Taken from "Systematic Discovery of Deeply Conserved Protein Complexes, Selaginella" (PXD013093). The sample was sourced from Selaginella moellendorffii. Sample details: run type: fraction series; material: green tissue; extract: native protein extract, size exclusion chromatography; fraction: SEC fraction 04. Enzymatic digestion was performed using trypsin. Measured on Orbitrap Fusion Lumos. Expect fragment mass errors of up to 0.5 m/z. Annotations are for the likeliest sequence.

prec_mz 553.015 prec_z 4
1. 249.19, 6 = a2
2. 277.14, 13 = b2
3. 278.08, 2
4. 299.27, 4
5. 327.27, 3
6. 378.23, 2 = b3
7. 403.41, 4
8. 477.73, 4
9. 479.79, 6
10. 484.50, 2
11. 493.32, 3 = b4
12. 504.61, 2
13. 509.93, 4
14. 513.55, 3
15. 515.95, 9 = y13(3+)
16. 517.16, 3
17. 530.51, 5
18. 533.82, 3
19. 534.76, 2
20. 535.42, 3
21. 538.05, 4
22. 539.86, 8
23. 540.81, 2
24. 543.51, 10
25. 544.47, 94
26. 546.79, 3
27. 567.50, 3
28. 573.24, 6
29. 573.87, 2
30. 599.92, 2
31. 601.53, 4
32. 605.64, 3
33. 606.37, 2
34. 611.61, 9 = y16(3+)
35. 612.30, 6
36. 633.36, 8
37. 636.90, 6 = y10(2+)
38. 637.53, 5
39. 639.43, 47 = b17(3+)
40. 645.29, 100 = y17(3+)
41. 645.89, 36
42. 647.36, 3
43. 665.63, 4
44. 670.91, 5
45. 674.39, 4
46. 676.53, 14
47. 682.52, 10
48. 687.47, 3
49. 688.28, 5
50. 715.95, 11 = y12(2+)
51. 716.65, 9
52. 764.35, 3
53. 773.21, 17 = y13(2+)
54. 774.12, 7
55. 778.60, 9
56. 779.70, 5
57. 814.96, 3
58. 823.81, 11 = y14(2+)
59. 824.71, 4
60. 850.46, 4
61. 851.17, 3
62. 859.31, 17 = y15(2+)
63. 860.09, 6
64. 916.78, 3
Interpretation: FETDATNGTAHFLEHMIFK (0.99)
Modifications: none; Calculated monoisotopic mass: 2208.0310 Da; Bonds covered: 8 of 18